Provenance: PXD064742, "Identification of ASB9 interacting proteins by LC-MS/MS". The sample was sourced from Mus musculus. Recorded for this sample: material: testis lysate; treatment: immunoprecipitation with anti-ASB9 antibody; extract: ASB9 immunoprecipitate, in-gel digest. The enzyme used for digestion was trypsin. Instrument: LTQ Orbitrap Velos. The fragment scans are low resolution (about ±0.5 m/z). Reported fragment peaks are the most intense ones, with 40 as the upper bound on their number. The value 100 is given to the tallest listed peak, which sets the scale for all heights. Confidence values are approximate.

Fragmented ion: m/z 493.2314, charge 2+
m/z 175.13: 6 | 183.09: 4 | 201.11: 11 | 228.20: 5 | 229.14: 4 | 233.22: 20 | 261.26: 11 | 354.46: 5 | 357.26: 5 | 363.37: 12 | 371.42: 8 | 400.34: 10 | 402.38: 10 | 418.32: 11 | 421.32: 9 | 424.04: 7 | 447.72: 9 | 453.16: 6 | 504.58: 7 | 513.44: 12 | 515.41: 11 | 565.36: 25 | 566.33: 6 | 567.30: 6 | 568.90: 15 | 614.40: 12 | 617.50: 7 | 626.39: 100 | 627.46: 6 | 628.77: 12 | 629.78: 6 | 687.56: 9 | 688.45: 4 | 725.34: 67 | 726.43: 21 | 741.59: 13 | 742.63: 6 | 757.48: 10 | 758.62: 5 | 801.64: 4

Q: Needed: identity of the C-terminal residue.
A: Arginine (R)

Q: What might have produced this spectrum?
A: FIC[Carbamidomethyl]FQDR, probable, 90%

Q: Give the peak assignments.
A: 175.13 y1; 233.22 a2; 261.26 b2; 363.37 y5 2+; 400.34 y3-H2O; 418.32 y3; 421.32 b3; 565.36 y4; 566.33 y4 iso1; 725.34 y5; 726.43 y5 iso1